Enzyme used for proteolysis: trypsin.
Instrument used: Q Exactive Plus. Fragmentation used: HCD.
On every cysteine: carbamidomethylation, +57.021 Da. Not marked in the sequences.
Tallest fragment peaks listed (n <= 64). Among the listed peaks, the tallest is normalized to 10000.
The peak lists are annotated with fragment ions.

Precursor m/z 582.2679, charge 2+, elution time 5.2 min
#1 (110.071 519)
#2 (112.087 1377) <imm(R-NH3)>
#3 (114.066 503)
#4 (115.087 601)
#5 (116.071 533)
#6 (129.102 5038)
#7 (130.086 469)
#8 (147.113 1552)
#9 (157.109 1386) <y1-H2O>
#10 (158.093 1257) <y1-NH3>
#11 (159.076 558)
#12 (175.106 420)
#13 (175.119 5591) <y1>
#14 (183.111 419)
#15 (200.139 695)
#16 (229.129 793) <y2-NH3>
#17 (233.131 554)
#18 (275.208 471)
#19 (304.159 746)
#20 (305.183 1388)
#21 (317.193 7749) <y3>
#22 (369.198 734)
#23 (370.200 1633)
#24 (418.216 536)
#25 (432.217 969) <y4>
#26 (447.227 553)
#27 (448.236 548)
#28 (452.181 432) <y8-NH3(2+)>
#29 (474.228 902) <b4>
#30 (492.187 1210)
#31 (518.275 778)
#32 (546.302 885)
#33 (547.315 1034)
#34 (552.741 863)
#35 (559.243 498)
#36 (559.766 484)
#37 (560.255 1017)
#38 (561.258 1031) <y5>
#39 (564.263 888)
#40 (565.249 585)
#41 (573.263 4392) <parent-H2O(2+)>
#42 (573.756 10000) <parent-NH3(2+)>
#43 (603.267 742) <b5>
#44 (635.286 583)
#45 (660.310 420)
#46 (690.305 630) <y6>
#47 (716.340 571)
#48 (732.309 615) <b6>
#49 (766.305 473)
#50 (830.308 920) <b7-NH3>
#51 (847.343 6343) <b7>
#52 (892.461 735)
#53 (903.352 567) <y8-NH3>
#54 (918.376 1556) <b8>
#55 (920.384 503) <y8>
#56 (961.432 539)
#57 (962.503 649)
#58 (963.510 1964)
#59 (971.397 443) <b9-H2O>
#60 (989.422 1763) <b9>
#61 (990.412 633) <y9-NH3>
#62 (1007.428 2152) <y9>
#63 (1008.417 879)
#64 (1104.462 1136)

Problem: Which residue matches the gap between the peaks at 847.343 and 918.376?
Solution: The separation is 71.033, consistent with alanine (A) at residue mass 71.037.

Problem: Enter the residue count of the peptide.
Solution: Its length is 10 residues.

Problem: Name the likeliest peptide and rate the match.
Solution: {"RSTEEEDAAR": "almost certain, 99%"}